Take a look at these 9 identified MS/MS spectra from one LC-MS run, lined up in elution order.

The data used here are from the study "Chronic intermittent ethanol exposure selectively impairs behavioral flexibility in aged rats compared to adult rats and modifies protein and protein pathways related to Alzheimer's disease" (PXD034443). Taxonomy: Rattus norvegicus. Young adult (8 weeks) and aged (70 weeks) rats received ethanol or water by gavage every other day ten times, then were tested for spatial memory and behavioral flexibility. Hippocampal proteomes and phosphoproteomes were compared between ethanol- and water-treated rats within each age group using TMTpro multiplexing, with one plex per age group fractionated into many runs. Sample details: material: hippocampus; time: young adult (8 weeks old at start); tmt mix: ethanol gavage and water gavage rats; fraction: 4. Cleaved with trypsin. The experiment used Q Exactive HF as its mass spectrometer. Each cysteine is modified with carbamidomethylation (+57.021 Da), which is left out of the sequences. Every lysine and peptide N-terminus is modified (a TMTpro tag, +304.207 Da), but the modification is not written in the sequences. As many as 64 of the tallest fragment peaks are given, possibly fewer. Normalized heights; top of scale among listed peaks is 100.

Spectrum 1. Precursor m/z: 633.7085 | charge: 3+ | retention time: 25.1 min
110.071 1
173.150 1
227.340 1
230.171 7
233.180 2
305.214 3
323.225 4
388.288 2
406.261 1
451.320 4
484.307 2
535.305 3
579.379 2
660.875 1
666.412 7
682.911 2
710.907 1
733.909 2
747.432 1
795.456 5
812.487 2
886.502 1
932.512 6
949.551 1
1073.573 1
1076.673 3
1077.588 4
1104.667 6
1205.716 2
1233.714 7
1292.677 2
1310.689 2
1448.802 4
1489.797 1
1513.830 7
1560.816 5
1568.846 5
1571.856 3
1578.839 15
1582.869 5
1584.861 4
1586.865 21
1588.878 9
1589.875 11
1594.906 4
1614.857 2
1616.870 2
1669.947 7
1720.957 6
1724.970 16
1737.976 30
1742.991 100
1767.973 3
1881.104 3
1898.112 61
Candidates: {"TEKHESQK": "90%"}
Calculated mass: 1898.1043 Da
Order not shown by the fragments: none
Annotated peaks:
110.071 → immonium H
305.214 → tag ion
406.261 → b1
451.320 → y1
484.307 → b3 2+
535.305 → b2
579.379 → y2
660.875 → b6 2+
666.412 → y3
682.911 → y6 2+
747.432 → y7 2+
795.456 → y4
932.512 → y5
1076.673 → a4
1104.667 → b4
1205.716 → a5
1233.714 → b5
1448.802 → b7

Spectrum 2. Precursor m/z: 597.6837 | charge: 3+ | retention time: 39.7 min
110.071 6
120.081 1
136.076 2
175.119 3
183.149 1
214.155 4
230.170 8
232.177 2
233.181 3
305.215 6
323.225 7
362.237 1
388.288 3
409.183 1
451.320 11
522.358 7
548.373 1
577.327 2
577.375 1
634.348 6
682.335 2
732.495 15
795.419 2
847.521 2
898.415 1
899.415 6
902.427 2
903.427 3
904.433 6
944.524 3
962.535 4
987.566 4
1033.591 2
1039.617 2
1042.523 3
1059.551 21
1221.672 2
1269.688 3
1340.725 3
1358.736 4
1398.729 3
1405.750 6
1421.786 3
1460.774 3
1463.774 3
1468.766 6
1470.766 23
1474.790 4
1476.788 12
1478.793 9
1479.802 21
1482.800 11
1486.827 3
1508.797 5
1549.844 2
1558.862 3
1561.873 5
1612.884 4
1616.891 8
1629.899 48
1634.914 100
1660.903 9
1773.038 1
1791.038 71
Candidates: {"GTGGGPGRDPIAK": "90%"}
Calculated mass: 1790.0296 Da
Order not shown by the fragments: T2-G4, P6-R8, P10-I11
Annotated peaks:
305.215 → tag ion
362.237 → b1
451.320 → y1
522.358 → y2
577.327 → b4
634.348 → b5
732.495 → y4
847.521 → y5
944.524 → b8
1042.523 → b9-NH3
1059.551 → b9
1269.688 → b11
1340.725 → b12
1791.038 → precursor

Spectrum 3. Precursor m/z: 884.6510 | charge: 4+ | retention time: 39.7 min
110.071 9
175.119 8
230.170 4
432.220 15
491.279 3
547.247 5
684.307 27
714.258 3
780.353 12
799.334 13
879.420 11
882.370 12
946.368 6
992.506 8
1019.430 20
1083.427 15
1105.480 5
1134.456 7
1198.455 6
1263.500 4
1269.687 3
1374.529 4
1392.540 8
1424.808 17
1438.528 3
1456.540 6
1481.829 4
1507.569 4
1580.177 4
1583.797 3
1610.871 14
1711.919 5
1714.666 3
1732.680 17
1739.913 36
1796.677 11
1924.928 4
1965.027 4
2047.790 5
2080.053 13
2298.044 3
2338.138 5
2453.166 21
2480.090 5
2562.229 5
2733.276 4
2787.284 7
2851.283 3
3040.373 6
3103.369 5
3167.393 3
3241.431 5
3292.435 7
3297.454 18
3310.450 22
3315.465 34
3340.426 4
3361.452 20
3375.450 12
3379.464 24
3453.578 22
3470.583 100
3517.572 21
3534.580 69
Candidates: {"GECEVLKGEEPQDEEDHM[+15.9949]DHDQER": "99%"}
Calculated mass: 3534.5761 Da
Order not shown by the fragments: G1-E2, C3-E4, P11-Q12, Q22-E23
Annotated peaks:
110.071 → immonium H
175.119 → y1
432.220 → y3
491.279 → b2
547.247 → y4
684.307 → y5
714.258 → internal PQDEED
780.353 → b4
799.334 → y6
879.420 → b5
882.370 → y7-CH4SO
946.368 → y7
992.506 → b6
1019.430 → y8-CH4SO
1083.427 → y8
1134.456 → y9-CH4SO
1198.455 → y9
1263.500 → y10-CH4SO
1392.540 → y11-CH4SO
1424.808 → b7
1438.528 → y11-H2O
1456.540 → y11
1481.829 → b8
1507.569 → y12-CH4SO
1610.871 → b9
1711.919 → a10
1732.680 → y14-CH4SO
1739.913 → b10
1796.677 → y14
1965.027 → b12
2047.790 → y17-CH4SO
2080.053 → b13
2338.138 → b15
2453.166 → b16
2480.090 → y18-CH4SO
3040.373 → b21-CH4SO
3361.452 → b23

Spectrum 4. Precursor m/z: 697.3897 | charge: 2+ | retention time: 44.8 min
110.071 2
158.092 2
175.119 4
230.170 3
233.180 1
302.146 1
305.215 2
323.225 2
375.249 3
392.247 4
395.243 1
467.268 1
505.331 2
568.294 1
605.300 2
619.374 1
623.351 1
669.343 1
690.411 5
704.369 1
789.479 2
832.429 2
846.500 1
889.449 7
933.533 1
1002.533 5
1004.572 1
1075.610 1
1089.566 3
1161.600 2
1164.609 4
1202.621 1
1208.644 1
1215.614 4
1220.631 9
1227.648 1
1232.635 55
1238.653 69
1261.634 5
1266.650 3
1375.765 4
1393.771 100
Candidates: {"SLGGAVGSAASGR": "90%"}
Calculated mass: 1392.7646 Da
Order not shown by the fragments: S11-G12
Annotated peaks:
158.092 → y1-NH3
175.119 → y1
302.146 → y3-NH3
305.215 → tag ion
392.247 → b1
505.331 → b2
605.300 → y7
619.374 → b4
690.411 → b5
704.369 → y8
789.479 → b6
832.429 → y10
846.500 → b7
889.449 → y11
933.533 → b8
1002.533 → y12
1004.572 → b9
1075.610 → b10
1393.771 → precursor

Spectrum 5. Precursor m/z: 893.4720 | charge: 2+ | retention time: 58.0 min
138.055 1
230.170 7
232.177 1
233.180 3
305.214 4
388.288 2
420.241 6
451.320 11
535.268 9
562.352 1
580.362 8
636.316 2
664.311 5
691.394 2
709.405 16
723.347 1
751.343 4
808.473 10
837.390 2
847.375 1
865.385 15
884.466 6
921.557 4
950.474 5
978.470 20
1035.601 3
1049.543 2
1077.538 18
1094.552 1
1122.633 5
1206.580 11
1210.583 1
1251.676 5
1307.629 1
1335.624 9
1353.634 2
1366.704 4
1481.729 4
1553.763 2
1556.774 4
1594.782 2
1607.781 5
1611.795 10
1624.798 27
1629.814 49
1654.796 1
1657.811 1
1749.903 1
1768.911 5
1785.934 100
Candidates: {"DDESNLVEEK": "99%"}
Calculated mass: 1784.9289 Da
Order not shown by the fragments: none
Annotated peaks:
305.214 → tag ion
420.241 → b1
451.320 → y1
535.268 → b2
562.352 → y2-H2O
580.362 → y2
636.316 → a3
664.311 → b3
691.394 → y3-H2O
709.405 → y3
723.347 → a4
751.343 → b4
808.473 → y4
837.390 → a5
847.375 → b5-H2O
865.385 → b5
884.466 → precursor-H2O 2+
921.557 → y5
950.474 → a6
978.470 → b6
1035.601 → y6
1049.543 → a7
1077.538 → b7
1122.633 → y7
1206.580 → b8
1251.676 → y8
1307.629 → a9
1335.624 → b9
1366.704 → y9
1785.934 → precursor

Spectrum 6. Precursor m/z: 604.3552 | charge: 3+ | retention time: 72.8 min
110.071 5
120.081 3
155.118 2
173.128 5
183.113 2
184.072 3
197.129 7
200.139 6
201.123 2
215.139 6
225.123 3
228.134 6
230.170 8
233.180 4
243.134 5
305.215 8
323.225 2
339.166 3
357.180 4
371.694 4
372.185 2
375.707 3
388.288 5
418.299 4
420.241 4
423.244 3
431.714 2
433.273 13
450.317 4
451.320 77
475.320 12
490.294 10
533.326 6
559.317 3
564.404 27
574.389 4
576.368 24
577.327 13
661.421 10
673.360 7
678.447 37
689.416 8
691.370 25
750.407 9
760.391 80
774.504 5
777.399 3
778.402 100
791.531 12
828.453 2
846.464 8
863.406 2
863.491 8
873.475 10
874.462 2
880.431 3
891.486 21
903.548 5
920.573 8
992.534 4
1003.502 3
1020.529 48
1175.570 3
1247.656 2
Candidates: {"QGSNSIEINIK": "99%"}
Calculated mass: 1810.0446 Da
Order not shown by the fragments: none
Annotated peaks:
173.128 → internal SI-CO
183.113 → internal SI-H2O
200.139 → internal IN-CO
201.123 → internal SI
215.139 → internal IE-CO
225.123 → internal IE-H2O
228.134 → internal IN
243.134 → internal IE
305.215 → tag ion
433.273 → b1
451.320 → y1
490.294 → b2
559.317 → b3-H2O
564.404 → y2
577.327 → b3
661.421 → y3-NH3
673.360 → b4-H2O
678.447 → y3
691.370 → b4
750.407 → a5
760.391 → b5-H2O
774.504 → y4-NH3
778.402 → b5
791.531 → y4
863.491 → a6
873.475 → b6-H2O
874.462 → b6-NH3
891.486 → b6
903.548 → y5-NH3
920.573 → y5
992.534 → a7
1003.502 → b7-NH3
1020.529 → b7
1247.656 → b9

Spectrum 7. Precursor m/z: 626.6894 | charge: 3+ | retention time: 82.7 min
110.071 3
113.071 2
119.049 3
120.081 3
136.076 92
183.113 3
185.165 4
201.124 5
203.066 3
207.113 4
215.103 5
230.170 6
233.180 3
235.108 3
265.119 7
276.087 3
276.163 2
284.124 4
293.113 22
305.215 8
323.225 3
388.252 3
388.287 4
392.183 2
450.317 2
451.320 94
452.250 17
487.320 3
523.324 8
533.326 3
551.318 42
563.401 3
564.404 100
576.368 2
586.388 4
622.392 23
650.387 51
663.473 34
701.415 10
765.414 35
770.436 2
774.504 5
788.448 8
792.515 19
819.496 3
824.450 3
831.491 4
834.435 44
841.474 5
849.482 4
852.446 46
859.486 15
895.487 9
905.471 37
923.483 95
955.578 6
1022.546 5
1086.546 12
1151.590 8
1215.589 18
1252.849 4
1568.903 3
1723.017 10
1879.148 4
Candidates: {"M[+15.9949]VVDSAYEVIK": "99%"}
Calculated mass: 1877.0465 Da
Order not shown by the fragments: none
Annotated peaks:
136.076 → immonium Y
203.066 → internal DS
207.113 → internal AY-CO
215.103 → internal VD
235.108 → internal AY
265.119 → internal YE-CO
293.113 → internal YE
305.215 → tag ion
388.252 → y4-NH3 2+
392.183 → internal YEV
451.320 → y1
452.250 → b1
487.320 → b2-CH4SO
523.324 → a2
551.318 → b2
564.404 → y2
586.388 → b3-CH4SO
622.392 → a3
650.387 → b3
663.473 → y3
701.415 → b4-CH4SO
765.414 → b4
774.504 → y4-H2O
788.448 → b5-CH4SO
792.515 → y4
824.450 → a5
834.435 → b5-H2O
852.446 → b5
859.486 → b6-CH4SO
895.487 → a6
905.471 → b6-H2O
923.483 → b6
955.578 → y5
1022.546 → b7-CH4SO
1086.546 → b7
1151.590 → b8-CH4SO
1215.589 → b8

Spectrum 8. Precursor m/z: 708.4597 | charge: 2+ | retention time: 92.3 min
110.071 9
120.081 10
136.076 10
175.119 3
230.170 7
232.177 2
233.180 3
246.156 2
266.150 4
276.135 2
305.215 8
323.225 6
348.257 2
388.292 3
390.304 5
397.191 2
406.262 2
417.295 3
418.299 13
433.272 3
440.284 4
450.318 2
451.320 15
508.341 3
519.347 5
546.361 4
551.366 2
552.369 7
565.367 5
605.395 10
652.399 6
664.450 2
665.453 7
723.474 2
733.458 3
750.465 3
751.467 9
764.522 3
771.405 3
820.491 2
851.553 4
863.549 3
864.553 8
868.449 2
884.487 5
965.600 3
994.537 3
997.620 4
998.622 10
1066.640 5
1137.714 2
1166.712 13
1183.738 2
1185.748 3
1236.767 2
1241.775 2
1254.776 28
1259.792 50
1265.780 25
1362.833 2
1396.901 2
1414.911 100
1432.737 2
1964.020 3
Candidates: {"IFSVITK": "99%"}
Calculated mass: 1414.9045 Da
Order not shown by the fragments: none
Annotated peaks:
120.081 → immonium F
305.215 → tag ion
390.304 → a1
418.299 → b1
451.320 → y1
552.369 → y2
565.367 → b2
652.399 → b3
665.453 → y3
723.474 → a4
733.458 → b4-H2O
751.467 → b4
764.522 → y4
851.553 → y5
864.553 → b5
965.600 → b6
998.622 → y6

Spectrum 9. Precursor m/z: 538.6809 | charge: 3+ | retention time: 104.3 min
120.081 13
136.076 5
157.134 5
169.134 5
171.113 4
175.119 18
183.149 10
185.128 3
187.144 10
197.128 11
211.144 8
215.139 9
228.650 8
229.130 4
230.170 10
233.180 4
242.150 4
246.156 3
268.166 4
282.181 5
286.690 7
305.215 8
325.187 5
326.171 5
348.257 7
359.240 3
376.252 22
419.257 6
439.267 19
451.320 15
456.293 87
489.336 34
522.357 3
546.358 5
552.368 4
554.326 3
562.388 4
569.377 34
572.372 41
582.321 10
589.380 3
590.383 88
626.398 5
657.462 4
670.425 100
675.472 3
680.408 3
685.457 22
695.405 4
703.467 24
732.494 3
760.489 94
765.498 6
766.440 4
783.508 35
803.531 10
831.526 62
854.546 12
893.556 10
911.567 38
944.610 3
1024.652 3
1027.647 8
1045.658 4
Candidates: {"ALTLGALTLPLAR": "99%"}
Calculated mass: 1613.0201 Da
Order not shown by the fragments: none
Annotated peaks:
157.134 → internal AL-CO
171.113 → internal LG
175.119 → y1
183.149 → internal LP-CO
185.128 → internal AL
187.144 → internal LT-CO
197.128 → internal LT-H2O
211.144 → internal LP
215.139 → internal LT
228.650 → y4 2+
229.130 → y2-NH3
242.150 → internal LGA
246.156 → y2
282.181 → internal PLA
305.215 → tag ion
348.257 → a1
359.240 → y3
376.252 → b1
439.267 → y4-NH3
456.293 → y4
489.336 → b2
562.388 → a3
569.377 → y5
572.372 → b3-H2O
590.383 → b3
670.425 → y6
675.472 → a4
685.457 → b4-H2O
703.467 → b4
732.494 → a5
760.489 → b5
765.498 → y7-H2O
783.508 → y7
803.531 → a6
831.526 → b6
854.546 → y8
893.556 → y9-H2O
911.567 → y9
944.610 → b7
1024.652 → y10
1027.647 → b8-H2O
1045.658 → b8